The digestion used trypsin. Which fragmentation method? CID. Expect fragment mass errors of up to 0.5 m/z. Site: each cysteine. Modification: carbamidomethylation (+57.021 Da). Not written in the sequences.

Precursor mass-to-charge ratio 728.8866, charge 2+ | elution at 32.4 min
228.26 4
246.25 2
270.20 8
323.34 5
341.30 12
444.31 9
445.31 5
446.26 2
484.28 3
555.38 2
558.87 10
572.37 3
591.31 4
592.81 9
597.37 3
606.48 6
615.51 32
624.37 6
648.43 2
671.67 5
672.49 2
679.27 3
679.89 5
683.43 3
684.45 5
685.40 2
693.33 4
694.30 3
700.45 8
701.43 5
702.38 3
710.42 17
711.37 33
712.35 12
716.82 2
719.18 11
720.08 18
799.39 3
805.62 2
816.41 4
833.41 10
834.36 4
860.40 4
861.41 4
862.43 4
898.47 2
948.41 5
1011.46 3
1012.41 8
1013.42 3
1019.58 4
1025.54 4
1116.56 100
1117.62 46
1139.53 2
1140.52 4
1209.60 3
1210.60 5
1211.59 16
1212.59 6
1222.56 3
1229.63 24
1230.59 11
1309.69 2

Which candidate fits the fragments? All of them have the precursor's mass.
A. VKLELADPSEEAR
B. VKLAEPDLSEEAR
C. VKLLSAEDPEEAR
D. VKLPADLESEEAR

Candidate D, VKLPADLESEEAR. How many b and y ions does each candidate match? 11 for A, 11 for B, 10 for C and 16 for D.

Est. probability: 0.99
Explained peaks: 1116.56 = y10 | 1117.62 = y10 isotope | 615.51 = y11++ | 1229.63 = y11 | 720.08 = precursor-H2O++ | 1211.59 = b11 | 341.30 = b3 | 1230.59 = y11 isotope | 833.41 = y7 | 558.87 = y10++ | 624.37 = b6 | 948.41 = y8 | 323.34 = b3-H2O | 591.31 = y5 | 228.26 = b2 | 1019.58 = y9 | 816.41 = y7-NH3 | 834.36 = y7 isotope | 246.25 = y2